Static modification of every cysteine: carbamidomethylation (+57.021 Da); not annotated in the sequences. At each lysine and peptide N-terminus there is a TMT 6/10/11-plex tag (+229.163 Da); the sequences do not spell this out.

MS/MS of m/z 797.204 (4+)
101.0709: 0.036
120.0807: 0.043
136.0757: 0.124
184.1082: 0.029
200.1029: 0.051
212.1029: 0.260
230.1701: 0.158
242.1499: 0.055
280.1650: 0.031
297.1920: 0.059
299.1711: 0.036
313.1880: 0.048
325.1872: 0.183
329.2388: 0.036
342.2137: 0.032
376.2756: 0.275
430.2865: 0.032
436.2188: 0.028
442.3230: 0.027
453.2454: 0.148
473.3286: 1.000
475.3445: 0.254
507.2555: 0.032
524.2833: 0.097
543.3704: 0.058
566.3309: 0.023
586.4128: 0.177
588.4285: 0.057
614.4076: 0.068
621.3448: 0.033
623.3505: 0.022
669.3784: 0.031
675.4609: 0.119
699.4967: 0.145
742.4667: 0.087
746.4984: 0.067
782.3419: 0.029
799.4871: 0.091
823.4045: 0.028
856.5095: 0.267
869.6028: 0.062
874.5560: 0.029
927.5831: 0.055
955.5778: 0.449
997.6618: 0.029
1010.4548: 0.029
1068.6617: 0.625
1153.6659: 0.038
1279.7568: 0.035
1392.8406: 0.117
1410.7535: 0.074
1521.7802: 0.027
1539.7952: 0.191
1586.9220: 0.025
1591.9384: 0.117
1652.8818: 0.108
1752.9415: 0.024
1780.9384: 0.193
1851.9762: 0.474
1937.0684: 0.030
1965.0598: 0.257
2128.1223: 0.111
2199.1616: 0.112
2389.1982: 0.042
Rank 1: YLDSDTEKELQALYALQASIVK
Match confidence: 99%
Could also be: none found
Modified residues: only the fixed ones
Molecular formula: C136[13C]12H240N29[15N]3O44
Theoretical neutral mass: 3184.7840 Da
Matched intensity: 37%
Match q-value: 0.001
Explained peaks:
101.0709: 0.036 imm. Q
120.0807: 0.043 none
136.0757: 0.124 imm. Y
184.1082: 0.029 none
200.1029: 0.051 none
212.1029: 0.260 none
230.1701: 0.158 whole tag
242.1499: 0.055 none
280.1650: 0.031 none
297.1920: 0.059 none
299.1711: 0.036 none
313.1880: 0.048 int LQA
325.1872: 0.183 none
329.2388: 0.036 none
342.2137: 0.032 none
376.2756: 0.275 y1
430.2865: 0.032 none
436.2188: 0.028 none
442.3230: 0.027 none
453.2454: 0.148 none
473.3286: 1.000 none
475.3445: 0.254 y2
507.2555: 0.032 none
524.2833: 0.097 none
543.3704: 0.058 none
566.3309: 0.023 none
586.4128: 0.177 none
588.4285: 0.057 y3
614.4076: 0.068 none
621.3448: 0.033 b3
623.3505: 0.022 none
669.3784: 0.031 none
675.4609: 0.119 y4
699.4967: 0.145 none
742.4667: 0.087 none
746.4984: 0.067 y5
782.3419: 0.029 none
799.4871: 0.091 none
823.4045: 0.028 b5
856.5095: 0.267 none
869.6028: 0.062 none
874.5560: 0.029 y6
927.5831: 0.055 none
955.5778: 0.449 none
997.6618: 0.029 none
1010.4548: 0.029 none
1068.6617: 0.625 none
1153.6659: 0.038 none
1279.7568: 0.035 none
1392.8406: 0.117 none
1410.7535: 0.074 b8
1521.7802: 0.027 b9-H2O
1539.7952: 0.191 b9
1586.9220: 0.025 none
1591.9384: 0.117 none
1652.8818: 0.108 b10
1752.9415: 0.024 a11
1780.9384: 0.193 b11
1851.9762: 0.474 b12
1937.0684: 0.030 a13
1965.0598: 0.257 b13
2128.1223: 0.111 b14
2199.1616: 0.112 b15
2389.1982: 0.042 none

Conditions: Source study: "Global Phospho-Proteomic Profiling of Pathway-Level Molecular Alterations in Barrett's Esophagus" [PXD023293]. The sample was prepared from Homo sapiens. The sample: material: esophageal biopsy; multiplexed: Barrett's esophagus, paired adjacent normal and non-Barrett's control biopsies. The digestion used trypsin. The mass spectrometer used for acquisition was Q Exactive HF-X. Where isotope peaks gave a fragment's charge, it was converted to its singly charged m/z.